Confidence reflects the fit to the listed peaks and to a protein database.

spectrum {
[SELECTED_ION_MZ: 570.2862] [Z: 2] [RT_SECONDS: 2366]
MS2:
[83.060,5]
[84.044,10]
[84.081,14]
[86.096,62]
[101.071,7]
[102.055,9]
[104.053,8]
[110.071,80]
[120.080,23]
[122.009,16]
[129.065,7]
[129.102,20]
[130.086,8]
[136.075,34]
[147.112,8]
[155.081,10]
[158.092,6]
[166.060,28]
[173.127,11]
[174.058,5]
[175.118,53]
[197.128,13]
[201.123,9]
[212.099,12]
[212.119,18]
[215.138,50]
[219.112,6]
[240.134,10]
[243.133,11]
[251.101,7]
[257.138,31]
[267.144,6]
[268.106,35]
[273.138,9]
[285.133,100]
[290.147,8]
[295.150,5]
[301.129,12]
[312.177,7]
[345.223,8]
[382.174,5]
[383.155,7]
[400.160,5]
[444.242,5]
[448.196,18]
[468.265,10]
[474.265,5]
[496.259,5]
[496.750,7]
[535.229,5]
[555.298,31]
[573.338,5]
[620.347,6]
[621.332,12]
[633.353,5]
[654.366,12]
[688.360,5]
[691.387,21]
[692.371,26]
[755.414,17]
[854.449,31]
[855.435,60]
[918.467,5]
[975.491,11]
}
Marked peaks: 285.13: b2, 110.07: imm. H, 86.10: imm. L/I, 855.44: y7, 175.12: y1, 136.08: imm. Y, 257.14: a2, 692.37: y6, 120.08: imm. F, 448.20: b3, 621.33: y5, 301.13: HY internal, 290.15: y2, 496.75: y8²⁺, 219.11: AF internal, 158.09: y1-NH3, 382.17: YAF internal, 474.27: y4
Call: FHYAFALN[Deamidated]R
Match confidence: 99%
PTMs: deamidation on N8
Formula: C55H74N14O13
Precursor mass error: +1.6 ppm
Share of listed intensity explained: 50%
Bonds covered: 7 of 8
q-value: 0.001
Observed mass: 1138.558 Da
Order not fixed by the main ion series: A6-L7

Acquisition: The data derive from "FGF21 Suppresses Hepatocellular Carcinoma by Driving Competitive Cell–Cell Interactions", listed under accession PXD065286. Sample: Canis lupus familiaris. The protease used was trypsin. Instrument for these spectra: Q Exactive.